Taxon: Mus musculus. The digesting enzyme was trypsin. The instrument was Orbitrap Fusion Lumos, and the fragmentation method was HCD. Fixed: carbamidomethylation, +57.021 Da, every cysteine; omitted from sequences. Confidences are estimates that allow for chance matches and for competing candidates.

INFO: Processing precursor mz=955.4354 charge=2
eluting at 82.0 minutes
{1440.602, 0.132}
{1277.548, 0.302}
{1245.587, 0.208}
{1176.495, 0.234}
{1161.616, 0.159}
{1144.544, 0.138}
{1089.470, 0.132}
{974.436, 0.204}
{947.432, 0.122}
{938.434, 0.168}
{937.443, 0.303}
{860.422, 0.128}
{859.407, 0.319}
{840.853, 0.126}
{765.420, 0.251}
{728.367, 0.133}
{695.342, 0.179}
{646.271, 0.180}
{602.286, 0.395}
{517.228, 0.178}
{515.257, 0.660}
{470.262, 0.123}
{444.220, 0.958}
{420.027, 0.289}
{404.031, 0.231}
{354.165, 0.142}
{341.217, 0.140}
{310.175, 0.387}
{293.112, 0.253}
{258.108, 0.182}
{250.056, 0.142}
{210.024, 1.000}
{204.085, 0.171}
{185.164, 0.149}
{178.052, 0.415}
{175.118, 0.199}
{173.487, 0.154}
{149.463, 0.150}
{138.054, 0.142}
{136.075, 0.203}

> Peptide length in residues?
Number of residues: 17.

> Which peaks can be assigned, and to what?
175.118: y1
444.220: y4
515.257: y5
728.367: y7
859.407: y8
974.436: y9
1089.470: y10
1176.495: y11
1277.548: y12
1440.602: y13
341.217: b3
470.262: b4
185.164: a2
136.075: imm Y

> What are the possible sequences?
VLQEYTSDDMNVAPGDR
Confidence in the match: very strong, 99%
Runners-up: n/a